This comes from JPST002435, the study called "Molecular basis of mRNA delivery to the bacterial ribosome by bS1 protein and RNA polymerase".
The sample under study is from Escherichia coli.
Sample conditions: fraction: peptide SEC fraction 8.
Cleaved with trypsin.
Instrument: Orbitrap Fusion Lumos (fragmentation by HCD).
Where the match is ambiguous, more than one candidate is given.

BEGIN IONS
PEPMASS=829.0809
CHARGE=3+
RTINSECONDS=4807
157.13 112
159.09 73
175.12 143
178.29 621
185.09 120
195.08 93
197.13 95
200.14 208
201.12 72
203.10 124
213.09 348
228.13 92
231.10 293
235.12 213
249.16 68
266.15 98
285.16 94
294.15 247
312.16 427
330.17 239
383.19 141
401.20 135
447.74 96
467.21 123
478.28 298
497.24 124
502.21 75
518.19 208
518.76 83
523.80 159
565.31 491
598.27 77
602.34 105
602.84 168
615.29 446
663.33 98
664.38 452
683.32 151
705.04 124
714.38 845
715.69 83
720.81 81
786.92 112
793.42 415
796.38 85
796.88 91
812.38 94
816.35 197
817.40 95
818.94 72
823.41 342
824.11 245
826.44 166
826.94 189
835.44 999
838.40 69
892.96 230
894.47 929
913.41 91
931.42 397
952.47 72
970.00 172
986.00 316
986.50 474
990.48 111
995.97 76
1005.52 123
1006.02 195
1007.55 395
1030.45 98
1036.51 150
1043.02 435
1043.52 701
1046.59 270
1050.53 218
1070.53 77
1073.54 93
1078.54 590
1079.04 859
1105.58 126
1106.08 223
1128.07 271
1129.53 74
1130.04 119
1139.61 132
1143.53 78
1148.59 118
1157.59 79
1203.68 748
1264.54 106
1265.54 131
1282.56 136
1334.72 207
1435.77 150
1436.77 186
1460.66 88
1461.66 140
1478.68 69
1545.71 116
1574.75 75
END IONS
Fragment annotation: 175.12 = y1; 478.28 = y4; 565.31 = y5; 664.38 = y6; 793.42 = y7; 894.47 = y8; 447.74 = y8^2; 1007.55 = y9; 1203.68 = y11; 602.34 = y11^2; 1334.72 = y12; 1435.77 = y13; 786.92 = y14^2; 835.44 = y15^2; 892.96 = y16^2; 986.00 = y17^2; 1043.02 = y18^2; 1078.54 = y19^2; 1128.07 = y20^2; 231.10 = b2; 330.17 = b3; 401.20 = b4; 816.35 = b7; 913.41 = b8; 1282.56 = b11; 1478.68 = b13; 796.38 = b14^2; 826.44 = y15-H2O^2; 213.09 = b2-H2O; 312.16 = b3-H2O; 383.19 = b4-H2O; 497.24 = b5-H2O; 683.32 = b6-H2O; 1264.54 = b11-H2O; 1460.66 = b13-H2O; 1461.66 = b13-NH3; 1574.75 = b14-NH3; 838.40 = b15-NH3^2; 995.97 = b18-NH3^2; 203.10 = a2; 823.41 = parent-NH3^3; 197.13 = PV internal; 201.12 = TV internal; 235.12 = PH internal; 285.16 = VAN internal; 467.21 = PHTM internal; 663.33 = PHTMPV internal; 159.09 = Imm-W; 796.88 = b14^2 M+1; 826.94 = y15-H2O^2 M+1; 986.50 = y17^2 M+1; 1043.52 = y18^2 M+1; 1079.04 = y19^2 M+1; 1265.54 = b11-H2O M+1; 1436.77 = y13 M+1
Shortlist:
  ETVANWDPHTMPVITEVSGFVR (0.99)
Modified residues: none
Calculated monoisotopic mass: 2484.2107 Da
Precursor mass error: +4.1 ppm
Intensity explained: 66%
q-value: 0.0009
Protein match: DNA-directed RNA polymerase subunit beta' (rpoC, P0A8T8)
Position in protein: 1015-1036
Order not shown by the fragments: E1-T2, P12-V13, G19-V21